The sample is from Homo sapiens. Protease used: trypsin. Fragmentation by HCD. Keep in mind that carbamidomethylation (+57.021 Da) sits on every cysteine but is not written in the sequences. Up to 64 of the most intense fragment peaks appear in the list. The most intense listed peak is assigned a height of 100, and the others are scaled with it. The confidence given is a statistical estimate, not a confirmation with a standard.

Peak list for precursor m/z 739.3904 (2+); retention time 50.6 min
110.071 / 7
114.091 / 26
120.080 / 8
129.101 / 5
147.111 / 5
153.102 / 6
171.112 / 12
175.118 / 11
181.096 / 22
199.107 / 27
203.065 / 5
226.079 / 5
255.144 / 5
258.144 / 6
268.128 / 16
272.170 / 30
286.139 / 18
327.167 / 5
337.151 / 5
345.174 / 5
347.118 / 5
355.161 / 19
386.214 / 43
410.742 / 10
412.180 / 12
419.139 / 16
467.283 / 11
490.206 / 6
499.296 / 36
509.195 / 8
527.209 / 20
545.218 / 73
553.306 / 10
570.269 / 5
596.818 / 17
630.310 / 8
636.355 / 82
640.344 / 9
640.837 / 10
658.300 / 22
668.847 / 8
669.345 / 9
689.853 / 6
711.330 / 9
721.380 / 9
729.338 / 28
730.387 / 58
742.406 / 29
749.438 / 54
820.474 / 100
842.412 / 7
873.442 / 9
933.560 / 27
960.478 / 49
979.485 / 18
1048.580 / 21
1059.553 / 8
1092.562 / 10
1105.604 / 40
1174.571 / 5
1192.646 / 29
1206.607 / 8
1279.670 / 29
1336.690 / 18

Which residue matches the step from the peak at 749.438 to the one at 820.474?
The spacing of 71.036 matches alanine (A), whose residue mass is 71.037.

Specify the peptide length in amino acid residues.
Its length is 14 residues.

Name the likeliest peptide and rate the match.
[Acetyl]-VGSSGDIALHINPR
Conf.: secure, 99%
Alternatives: none in contention

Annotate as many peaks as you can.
{"Imm-H": 110.071, "a1": 114.091, "a2": 171.112, "y1": 175.118, "b2-18": 181.096, "b2": 199.107, "y2-17": 255.144, "a3": 258.144, "b3-18": 268.128, "y2": 272.170, "b3": 286.139, "SSGD internal": 347.118, "b4-18": 355.161, "y3": 386.214, "y7^2": 410.742, "b5-18": 412.180, "y8^2": 467.283, "y4": 499.296, "b6-18": 527.209, "b6": 545.218, "y10^2": 553.306, "y11^2": 596.818, "a7": 630.310, "y5": 636.355, "y12^2": 640.344, "b7": 658.300, "y13^2": 668.847, "y13^2 M+1": 669.345, "b8-18": 711.330, "b8": 729.338, "p-18^2": 730.387, "y6": 749.438, "y7": 820.474, "y8": 933.560, "b10": 979.485, "y9": 1048.580, "b11": 1092.562, "y10": 1105.604, "y11": 1192.646, "b12": 1206.607, "y12": 1279.670, "y13": 1336.690}

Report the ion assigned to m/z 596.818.
Peak m/z 596.818 -> y11^2: the last 11 residues (SGDIALHINPR), charge 2+.

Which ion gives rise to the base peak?
You are looking at y7 at m/z 820.474, which corresponds to the last 7 residues (ALHINPR), charge 1+.